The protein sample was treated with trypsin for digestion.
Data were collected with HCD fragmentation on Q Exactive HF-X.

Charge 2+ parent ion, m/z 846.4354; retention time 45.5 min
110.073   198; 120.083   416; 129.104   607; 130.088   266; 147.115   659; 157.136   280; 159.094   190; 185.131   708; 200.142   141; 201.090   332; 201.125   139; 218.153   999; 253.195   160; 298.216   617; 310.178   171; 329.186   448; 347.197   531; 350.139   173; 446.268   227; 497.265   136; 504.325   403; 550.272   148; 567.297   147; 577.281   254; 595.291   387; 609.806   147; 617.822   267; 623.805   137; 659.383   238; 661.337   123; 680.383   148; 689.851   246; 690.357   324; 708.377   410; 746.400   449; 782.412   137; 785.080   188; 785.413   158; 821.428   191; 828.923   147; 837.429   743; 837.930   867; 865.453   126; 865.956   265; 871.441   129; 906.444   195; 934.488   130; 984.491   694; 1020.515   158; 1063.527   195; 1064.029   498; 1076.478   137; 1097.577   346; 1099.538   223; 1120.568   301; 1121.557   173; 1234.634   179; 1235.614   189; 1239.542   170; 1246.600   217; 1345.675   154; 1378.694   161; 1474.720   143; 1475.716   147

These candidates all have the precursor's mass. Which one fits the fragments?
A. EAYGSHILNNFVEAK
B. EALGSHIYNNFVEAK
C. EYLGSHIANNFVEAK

EALGSHIYNNFVEAK, option B. Matching the b and y ions to the spectrum gives 14 for A, 22 for B and 12 for C.

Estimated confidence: 99%
Labelled peaks: immonium H 110.073; immonium F 120.083; y1-H2O 129.104; y1-NH3 130.088; y1 147.115; internal-AL-CO 157.136; internal-AL 185.131; y2-H2O 200.142; b2 201.090; y2-NH3 201.125; y2 218.153; y3-H2O 329.186; y3 347.197; y4 446.268; b10++ 550.272; a6 567.297; b6-H2O 577.281; b6 595.291; y10++ 617.822; b11++ 623.805; y11++ 661.337; a7 680.383; y12++ 689.851; y12++ isotope 690.357; b7 708.377; y13++ 746.400; y7 821.428; p-H2O++ 837.429; p-H2O++ isotope 837.930; b8 871.441; y8 984.491; y9 1097.577; b10 1099.538; y10 1234.634; b11 1246.600; b12 1345.675; y12 1378.694; b13 1474.720; b13 isotope 1475.716